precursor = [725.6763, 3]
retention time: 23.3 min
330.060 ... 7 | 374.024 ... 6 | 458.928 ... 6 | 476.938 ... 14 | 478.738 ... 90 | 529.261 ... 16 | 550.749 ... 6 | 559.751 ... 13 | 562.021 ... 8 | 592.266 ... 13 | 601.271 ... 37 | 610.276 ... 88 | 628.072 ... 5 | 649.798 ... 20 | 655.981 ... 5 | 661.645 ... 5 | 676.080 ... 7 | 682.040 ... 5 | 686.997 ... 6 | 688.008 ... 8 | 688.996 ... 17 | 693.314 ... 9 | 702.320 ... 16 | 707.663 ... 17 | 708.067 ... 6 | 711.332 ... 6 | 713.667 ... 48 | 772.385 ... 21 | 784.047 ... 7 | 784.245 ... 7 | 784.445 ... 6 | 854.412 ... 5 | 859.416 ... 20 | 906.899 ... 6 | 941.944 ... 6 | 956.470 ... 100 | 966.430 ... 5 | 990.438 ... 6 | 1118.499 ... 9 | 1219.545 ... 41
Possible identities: {"SSTSSPKAEDGATPSPSNETPK": "highly likely"}
Mods: none; Calculated monoisotopic mass: 2173.9975 Da; Explained intensity: 71%; Protein match: Myristoylated alanine-rich C-kinase substrate (MARCKS, P29966); Protein positions: 131-152; Order not fixed by the main ion series: S1-D10, G11-A12, P16-T20, P21-K22
Assigned peaks: 478.738 is y9++ | 529.261 is y10++ | 550.749 is b12-H2O++ | 559.751 is b12++ | 601.271 is b13-H2O++ | 610.276 is b13++ | 649.798 is b14-H2O++ | 693.314 is b15-H2O++ | 702.320 is b15++ | 772.385 is y7 | 854.412 is y17-H2O++ | 859.416 is y8 | 906.899 is b19-H2O++ | 941.944 is y19-NH3++ | 956.470 is y9 | 966.430 is b20++ | 990.438 is b10 | 1118.499 is b12 | 1219.545 is b13

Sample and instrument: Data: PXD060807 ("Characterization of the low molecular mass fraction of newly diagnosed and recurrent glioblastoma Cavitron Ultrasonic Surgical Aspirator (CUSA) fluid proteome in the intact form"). The sample was obtained from Homo sapiens. CUSA fluid centrifuged and pooled; 50 µg protein diluted in 0.1% formic acid and filtered through a 10 kDa FASP device; filtrate lyophilized and analysed undigested by nanoLC C18, Orbitrap Elite positive ESI, top-20 CID DDA. Conditions of this sample: material: CUSA fluid from tumor core; clinical group: newly diagnosed glioblastoma; extract: <10 kDa filtrate, intact peptides (FASP); pooling: pooled across patients. Sample preparation did not include digestion with a protease. Data were collected on LTQ Orbitrap Elite.